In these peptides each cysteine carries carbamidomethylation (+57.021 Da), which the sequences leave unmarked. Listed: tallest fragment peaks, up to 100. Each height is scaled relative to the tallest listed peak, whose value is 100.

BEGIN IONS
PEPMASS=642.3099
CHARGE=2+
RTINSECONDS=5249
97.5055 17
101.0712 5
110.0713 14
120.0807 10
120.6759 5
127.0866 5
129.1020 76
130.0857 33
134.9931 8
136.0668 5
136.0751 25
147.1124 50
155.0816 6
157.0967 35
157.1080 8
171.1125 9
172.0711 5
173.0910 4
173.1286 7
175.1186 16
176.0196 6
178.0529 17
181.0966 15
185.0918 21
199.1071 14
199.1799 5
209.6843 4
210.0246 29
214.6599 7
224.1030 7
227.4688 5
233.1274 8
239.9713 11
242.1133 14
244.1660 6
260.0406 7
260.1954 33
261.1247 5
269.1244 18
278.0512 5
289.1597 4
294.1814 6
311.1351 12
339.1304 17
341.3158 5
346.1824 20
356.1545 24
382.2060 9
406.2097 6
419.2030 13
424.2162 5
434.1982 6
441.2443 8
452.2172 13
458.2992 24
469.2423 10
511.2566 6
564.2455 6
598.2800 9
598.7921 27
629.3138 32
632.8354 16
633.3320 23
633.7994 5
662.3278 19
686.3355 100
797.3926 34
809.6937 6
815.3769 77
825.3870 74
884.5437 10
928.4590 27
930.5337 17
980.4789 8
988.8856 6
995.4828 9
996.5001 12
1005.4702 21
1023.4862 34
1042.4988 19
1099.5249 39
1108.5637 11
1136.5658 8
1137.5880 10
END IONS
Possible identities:
  SPGNLEGPWGGGR - firm
Calculated monoisotopic mass: 1282.6054 Da; Precursor error: -0.2 ppm; Backbone bonds with an ion: 10 of 12; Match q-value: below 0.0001; Protein: Putative GTP-binding protein 6 (GTPBP6, O43824); Location: 43-55; Protein's organism: Homo sapiens
Peak annotations:
157.10 a2
157.11 y1-18
172.07 int(GGG)
175.12 y1
185.09 b2
224.10 b3-18
242.11 b3
269.12 int(PGN)
289.16 y3
339.13 b4-17
346.18 y4
356.15 b4
382.21 int(PGNL)
441.24 a5
452.22 b5-17
469.24 b5
598.28 b6
598.79 y12^2+
629.31 y6
633.80 precursor-17^2+
686.34 y7
815.38 y8
928.46 y9
1042.50 y10
1099.52 y11

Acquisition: Species listed for the study: Homo sapiens and Mus musculus. Proteins were digested with trypsin. Analysis was carried out on Q Exactive.